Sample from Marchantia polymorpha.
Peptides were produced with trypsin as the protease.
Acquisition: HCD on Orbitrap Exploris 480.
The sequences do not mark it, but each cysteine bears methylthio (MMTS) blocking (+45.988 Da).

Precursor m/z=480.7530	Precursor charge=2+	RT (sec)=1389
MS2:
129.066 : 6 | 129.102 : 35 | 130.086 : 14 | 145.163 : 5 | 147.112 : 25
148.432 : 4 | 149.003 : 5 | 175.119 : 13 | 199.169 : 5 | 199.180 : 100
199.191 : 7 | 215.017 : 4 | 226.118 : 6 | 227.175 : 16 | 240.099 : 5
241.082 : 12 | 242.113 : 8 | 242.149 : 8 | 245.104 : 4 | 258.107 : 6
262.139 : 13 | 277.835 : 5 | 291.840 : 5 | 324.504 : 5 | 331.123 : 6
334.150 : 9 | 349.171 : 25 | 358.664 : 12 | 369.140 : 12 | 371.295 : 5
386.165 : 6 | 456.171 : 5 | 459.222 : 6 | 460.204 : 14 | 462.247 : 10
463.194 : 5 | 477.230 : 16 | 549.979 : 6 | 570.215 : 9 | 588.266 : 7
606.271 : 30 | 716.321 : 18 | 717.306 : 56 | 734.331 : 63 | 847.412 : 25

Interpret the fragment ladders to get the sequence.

Charge 2+ and m/z 480.7530 put the neutral mass of the precursor at 959.491 Da.

Starting from water plus a proton (19.018), the y series reads from the C-terminus:
y1 147.112: +128.094 = K
y2 262.139: +115.027 = D
y3 349.171: +87.032 = S
y4 477.230: +128.059 = Q
y5 606.271: +129.041 = E
y6 734.331: +128.060 = Q
y7 847.412: +113.081 = L/I
From the last y ion up to MH+: 113.09 = L/I

Assigned peptide LLQEQSDK, theoretical mass 959.492 Da. Telling L from I takes more than these masses.

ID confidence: firm
Labelled peaks:
199.18 a_2
734.33 y_6
717.31 y_6-NH3
129.10 y_1-H2O
606.27 y_5
847.41 y_7
147.11 y_1
349.17 y_3
716.32 y_6-H2O
477.23 y_4
227.18 b_2
460.20 y_4-NH3
130.09 y_1-NH3
262.14 y_2
358.66 y_6-H2O^2
242.15 int LQ
588.27 y_5-H2O
386.17 int QEQ
258.11 int QE
459.22 y_4-H2O
331.12 int QSD
240.10 int QE-H2O